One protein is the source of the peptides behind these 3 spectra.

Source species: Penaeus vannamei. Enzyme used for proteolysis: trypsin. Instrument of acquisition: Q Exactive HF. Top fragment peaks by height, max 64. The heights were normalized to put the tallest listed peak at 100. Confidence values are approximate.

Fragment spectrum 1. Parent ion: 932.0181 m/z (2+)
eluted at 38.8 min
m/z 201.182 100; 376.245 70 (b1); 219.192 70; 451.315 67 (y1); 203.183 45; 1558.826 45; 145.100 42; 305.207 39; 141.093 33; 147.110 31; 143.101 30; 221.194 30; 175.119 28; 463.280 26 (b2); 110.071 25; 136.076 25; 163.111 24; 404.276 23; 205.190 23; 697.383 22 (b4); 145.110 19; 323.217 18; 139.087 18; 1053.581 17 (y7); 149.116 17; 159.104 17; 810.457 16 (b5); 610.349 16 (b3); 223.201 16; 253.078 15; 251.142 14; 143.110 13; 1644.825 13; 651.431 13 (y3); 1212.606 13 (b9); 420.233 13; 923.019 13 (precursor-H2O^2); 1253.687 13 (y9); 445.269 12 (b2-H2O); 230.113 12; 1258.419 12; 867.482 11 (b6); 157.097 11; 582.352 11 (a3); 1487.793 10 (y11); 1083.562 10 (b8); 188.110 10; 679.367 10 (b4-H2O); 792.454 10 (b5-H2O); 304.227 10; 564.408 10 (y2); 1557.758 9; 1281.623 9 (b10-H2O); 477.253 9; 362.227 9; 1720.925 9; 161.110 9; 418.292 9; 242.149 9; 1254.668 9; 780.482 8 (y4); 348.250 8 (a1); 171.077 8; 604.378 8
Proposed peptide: (itraq8)-ASFSLGSEESLK(itraq8)
Match probability: 0.99

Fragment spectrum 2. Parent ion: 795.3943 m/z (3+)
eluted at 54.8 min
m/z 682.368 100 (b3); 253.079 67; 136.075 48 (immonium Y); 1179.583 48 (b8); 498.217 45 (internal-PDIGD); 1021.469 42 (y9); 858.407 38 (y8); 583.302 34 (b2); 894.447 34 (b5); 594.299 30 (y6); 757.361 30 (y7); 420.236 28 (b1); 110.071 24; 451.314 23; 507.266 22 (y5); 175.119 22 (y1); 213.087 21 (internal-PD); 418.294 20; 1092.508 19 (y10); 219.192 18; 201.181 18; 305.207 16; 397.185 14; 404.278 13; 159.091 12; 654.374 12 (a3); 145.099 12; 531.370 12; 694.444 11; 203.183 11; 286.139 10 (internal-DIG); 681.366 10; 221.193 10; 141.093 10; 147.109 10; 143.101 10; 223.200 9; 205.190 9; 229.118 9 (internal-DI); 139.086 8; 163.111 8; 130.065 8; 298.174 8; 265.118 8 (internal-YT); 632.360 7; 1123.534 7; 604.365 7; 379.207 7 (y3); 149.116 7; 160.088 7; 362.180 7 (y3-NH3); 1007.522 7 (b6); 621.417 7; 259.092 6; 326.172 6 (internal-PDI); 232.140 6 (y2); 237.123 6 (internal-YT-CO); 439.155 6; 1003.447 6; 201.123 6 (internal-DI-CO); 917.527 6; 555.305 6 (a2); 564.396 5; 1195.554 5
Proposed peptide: (itraq8)-DYVPDIGDLAYTYSGAFGR
Match probability: 0.99

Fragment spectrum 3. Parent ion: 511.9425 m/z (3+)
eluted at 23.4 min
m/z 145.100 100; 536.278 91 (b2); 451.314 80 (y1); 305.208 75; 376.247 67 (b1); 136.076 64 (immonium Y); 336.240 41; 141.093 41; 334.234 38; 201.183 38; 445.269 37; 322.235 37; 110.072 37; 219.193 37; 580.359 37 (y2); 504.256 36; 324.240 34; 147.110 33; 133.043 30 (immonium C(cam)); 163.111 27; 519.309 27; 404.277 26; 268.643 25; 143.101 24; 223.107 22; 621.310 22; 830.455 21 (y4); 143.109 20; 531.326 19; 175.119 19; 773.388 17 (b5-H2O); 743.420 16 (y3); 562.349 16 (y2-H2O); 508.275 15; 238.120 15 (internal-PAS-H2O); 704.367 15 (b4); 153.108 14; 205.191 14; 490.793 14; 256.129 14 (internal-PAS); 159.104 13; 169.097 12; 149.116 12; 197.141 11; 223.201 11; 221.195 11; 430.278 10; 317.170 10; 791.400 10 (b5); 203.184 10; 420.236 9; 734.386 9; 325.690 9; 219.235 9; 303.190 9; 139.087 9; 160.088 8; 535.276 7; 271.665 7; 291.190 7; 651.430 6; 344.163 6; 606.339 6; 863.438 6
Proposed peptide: (itraq8)-AC(cam)PASYEK(itraq8)
Match probability: 0.99

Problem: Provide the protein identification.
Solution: Putative RB13-6 antigen (C7M84_005988, A0A423TG70).

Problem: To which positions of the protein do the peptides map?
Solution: ACPASYEK (16-23), ASFSLGSEESLK (98-109), DYVPDIGDLAYTYSGAFGR (251-269).

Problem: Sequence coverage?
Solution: They account for 39 of the protein's 711 residues (5%).